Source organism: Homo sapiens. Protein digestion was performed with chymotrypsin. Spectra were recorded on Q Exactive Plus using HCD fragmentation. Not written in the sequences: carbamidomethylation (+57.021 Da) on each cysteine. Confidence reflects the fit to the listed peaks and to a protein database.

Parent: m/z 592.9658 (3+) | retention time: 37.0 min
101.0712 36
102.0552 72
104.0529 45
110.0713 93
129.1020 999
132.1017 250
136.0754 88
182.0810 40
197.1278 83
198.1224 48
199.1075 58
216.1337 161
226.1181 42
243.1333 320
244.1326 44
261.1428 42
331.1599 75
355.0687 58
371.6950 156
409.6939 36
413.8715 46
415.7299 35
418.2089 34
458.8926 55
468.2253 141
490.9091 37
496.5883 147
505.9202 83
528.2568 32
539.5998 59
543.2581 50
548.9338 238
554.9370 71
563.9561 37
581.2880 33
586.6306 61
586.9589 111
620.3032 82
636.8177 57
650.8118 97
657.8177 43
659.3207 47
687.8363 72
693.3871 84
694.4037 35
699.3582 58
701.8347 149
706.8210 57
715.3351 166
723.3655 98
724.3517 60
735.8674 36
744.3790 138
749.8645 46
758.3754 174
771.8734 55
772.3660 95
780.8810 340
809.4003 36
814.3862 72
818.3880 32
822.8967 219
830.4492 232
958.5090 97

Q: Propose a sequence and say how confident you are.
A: SKDRANM[+15.9949]QHRYIEL, near certain, 99%

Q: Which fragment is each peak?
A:
101.0712 imm Q
102.0552 imm E
104.0529 imm M
110.0713 imm H
132.1017 y1
136.0754 imm Y
198.1224 b2-H2O
199.1075 b2-NH3
216.1337 b2
243.1333 y2-H2O
244.1326 b4 2+
261.1428 y2
331.1599 b3
415.7299 y6 2+
563.9561 y13 3+
586.9589 precursor-H2O 3+
693.3871 y5
749.8645 b12-H2O 2+
772.3660 y12-H2O 2+
814.3862 b13-H2O 2+
830.4492 y6
958.5090 y7